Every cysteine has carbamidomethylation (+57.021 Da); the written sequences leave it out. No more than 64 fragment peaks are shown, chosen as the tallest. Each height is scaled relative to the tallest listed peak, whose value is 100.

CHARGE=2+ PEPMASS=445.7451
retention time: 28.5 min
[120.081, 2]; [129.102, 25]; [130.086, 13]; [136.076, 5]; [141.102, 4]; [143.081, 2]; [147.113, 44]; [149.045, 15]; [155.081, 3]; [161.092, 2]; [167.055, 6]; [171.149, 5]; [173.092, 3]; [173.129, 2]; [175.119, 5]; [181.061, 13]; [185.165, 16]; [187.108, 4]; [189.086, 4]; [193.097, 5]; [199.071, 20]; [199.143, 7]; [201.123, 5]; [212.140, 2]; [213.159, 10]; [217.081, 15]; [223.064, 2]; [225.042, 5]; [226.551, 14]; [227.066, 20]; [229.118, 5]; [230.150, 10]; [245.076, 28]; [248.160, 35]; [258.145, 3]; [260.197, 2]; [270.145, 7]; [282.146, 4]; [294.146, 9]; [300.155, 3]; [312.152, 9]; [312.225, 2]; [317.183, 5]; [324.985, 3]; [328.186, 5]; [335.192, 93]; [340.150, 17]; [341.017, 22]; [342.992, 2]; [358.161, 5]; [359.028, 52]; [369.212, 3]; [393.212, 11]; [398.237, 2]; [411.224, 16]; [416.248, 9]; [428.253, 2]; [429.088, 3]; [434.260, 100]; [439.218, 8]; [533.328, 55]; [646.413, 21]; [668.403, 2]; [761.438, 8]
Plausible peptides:
#1 EDLVVSTK, probability 0.99
Modifications: none
Formula: C38H67N9O15
Theoretical neutral mass: 889.4757 Da
Bond coverage: 7 of 7
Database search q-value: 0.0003
Protein match: Aldo/keto reductase (CBS1_02535, A0ABX5QQV1)
Taxon: Fervidobacterium changbaicum
Fragment ions:
[120.081, 2] unknown; [129.102, 25] y1-H2O+; [130.086, 13] y1-NH3+; [136.076, 5] unknown; [141.102, 4] unknown; [143.081, 2] unknown; [147.113, 44] y1+; [149.045, 15] unknown; [155.081, 3] unknown; [161.092, 2] internal-ST-CO; [167.055, 6] unknown; [171.149, 5] internal-VV-CO; [173.092, 3] unknown; [173.129, 2] unknown; [175.119, 5] unknown; [181.061, 13] unknown; [185.165, 16] internal-LV-CO; [187.108, 4] internal-VS; [189.086, 4] internal-ST; [193.097, 5] unknown; [199.071, 20] unknown; [199.143, 7] internal-VV; [201.123, 5] internal-DL-CO; [212.140, 2] unknown; [213.159, 10] internal-LV; [217.081, 15] a2+; [223.064, 2] unknown; [225.042, 5] unknown; [226.551, 14] unknown; [227.066, 20] b2-H2O+; [229.118, 5] internal-DL; [230.150, 10] y2-H2O+; [245.076, 28] b2+; [248.160, 35] y2+; [258.145, 3] unknown; [260.197, 2] unknown; [270.145, 7] unknown; [282.146, 4] unknown; [294.146, 9] unknown; [300.155, 3] unknown; [312.152, 9] unknown; [312.225, 2] internal-LVV; [317.183, 5] y3-H2O+; [324.985, 3] unknown; [328.186, 5] internal-DLV; [335.192, 93] y3+; [340.150, 17] b3-H2O+; [341.017, 22] unknown; [342.992, 2] unknown; [358.161, 5] b3+; [359.028, 52] unknown; [369.212, 3] unknown; [393.212, 11] unknown; [398.237, 2] unknown; [411.224, 16] unknown; [416.248, 9] y4-H2O+; [428.253, 2] unknown; [429.088, 3] unknown; [434.260, 100] y4+; [439.218, 8] b4-H2O+; [533.328, 55] y5+; [646.413, 21] y6+; [668.403, 2] unknown; [761.438, 8] y7+

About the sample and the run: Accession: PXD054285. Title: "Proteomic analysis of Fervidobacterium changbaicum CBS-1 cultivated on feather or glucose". The sample was prepared from Fervidobacterium changbaicum. Bead-beating protein extraction, short SDS-PAGE migration, single band excision, cysteine alkylation, trypsin digestion; Exploris 480 data-dependent acquisition, label-free spectral counting. Sample conditions: strain: CBS-1; genome: CP026721. Digestion was done with trypsin. The data come from Orbitrap Exploris 480.